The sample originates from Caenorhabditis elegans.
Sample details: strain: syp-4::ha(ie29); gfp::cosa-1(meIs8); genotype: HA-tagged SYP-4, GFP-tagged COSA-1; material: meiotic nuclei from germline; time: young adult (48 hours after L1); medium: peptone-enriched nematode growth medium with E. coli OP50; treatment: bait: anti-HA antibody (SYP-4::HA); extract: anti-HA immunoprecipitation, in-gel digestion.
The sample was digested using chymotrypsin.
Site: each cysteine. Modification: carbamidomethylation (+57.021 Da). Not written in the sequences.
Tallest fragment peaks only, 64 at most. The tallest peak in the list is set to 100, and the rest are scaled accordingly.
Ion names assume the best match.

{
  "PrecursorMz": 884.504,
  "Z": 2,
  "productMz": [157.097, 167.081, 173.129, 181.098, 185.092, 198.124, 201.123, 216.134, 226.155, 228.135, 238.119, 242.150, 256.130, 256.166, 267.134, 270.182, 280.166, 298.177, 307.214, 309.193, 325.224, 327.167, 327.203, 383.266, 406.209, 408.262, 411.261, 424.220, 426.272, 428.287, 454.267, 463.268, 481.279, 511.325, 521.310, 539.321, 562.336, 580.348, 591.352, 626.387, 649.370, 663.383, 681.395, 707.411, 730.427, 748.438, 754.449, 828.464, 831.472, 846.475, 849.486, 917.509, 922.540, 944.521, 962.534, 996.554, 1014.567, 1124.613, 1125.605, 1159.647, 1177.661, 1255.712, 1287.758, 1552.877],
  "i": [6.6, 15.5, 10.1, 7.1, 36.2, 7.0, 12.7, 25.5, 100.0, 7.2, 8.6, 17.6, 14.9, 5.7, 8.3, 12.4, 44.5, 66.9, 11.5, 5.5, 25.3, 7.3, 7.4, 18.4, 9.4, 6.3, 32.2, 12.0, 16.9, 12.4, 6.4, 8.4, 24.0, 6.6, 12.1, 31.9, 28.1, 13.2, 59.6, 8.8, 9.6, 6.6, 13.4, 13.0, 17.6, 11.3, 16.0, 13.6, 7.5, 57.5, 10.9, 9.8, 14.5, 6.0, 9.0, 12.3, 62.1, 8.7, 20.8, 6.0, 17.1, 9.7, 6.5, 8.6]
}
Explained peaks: 198.124 [b2-H2O+], 216.134 [b2+], 238.119 [int(PGT-H2O)], 256.130 [int(PGT)], 267.134 [y2+], 280.166 [int(PSI-H2O)], 298.177 [int(PSI)], 309.193 [int(TPK-H2O)], 325.224 [int(PKV)], 327.167 [int(APGT)], 327.203 [int(TPK)], 411.261 [int(PSIL)], 424.220 [int(PAPGT)], 426.272 [int(KPSI)], 481.279 [int(PGTPK)], 539.321 [int(PSILQ)], 580.348 [int(PGTPKV)], 591.352 [y5+], 626.387 [b6+], 754.449 [b7+], 828.464 [y8-H2O+], 846.475 [y8+], 917.509 [y9+], 922.540 [b9+], 996.554 [y10-H2O+], 1014.567 [y10+], 1124.613 [y11-H2O+], 1125.605 [y11-NH3+], 1159.647 [b12-H2O+], 1177.661 [b12+], 1255.712 [y12+], 1552.877 [y15+]
Peptide call: SKPSILQPAPGTPKVTF
How sure: 95%